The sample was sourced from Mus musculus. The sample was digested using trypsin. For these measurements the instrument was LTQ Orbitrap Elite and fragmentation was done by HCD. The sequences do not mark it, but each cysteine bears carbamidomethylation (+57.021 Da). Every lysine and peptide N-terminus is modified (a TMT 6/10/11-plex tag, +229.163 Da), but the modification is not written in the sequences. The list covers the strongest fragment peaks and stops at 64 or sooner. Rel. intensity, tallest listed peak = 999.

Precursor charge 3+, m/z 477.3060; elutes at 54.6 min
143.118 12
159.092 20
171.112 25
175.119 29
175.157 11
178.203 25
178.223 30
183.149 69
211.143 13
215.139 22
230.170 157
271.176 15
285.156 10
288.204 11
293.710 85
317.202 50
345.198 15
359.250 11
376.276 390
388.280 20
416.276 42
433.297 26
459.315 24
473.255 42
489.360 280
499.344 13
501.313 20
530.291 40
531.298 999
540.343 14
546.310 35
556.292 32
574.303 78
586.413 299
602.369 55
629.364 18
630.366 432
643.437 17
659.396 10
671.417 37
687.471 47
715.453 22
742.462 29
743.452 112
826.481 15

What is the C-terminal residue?
Lysine, i.e. K.

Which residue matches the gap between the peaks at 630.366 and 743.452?
Delta = 113.086; match: leucine or isoleucine (L/I) (residue mass 113.084).

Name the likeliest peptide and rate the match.
1. SVDVITPLK - firm

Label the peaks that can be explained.
531.30 b3; 630.37 b4; 376.28 y1; 586.41 y3; 489.36 y2; 230.17 tag ion; 743.45 b5; 293.71 y3^2; 183.15 internal PL-CO; 602.37 a4; 317.20 b1; 715.45 parent^2; 215.14 internal IT; 388.28 a2; 826.48 b6-H2O; 211.14 internal PL; 359.25 y1-NH3

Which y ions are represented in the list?
y1, y2 and y3.

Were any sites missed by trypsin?
The peptide contains none.